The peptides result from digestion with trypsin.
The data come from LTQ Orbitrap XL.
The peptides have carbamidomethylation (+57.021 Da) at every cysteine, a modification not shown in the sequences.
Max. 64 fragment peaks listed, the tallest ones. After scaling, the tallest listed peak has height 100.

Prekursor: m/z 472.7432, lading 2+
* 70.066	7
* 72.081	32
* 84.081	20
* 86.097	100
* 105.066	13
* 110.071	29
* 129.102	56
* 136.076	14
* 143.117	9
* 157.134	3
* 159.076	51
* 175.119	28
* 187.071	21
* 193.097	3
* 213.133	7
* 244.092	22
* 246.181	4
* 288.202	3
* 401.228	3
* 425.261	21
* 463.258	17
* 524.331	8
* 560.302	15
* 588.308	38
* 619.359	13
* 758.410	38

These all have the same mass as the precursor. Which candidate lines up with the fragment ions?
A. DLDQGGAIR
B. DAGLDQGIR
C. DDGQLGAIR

Answer B: DAGLDQGIR. Matched b and y ion counts: 2 for A, 6 for B and 2 for C.

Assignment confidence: 99%
Peak identities: 86.097 L/I immonium, 159.076 a2, 758.410 y7, 588.308 y5, 175.119 y1, 244.092 b3, 187.071 b2, 288.202 y2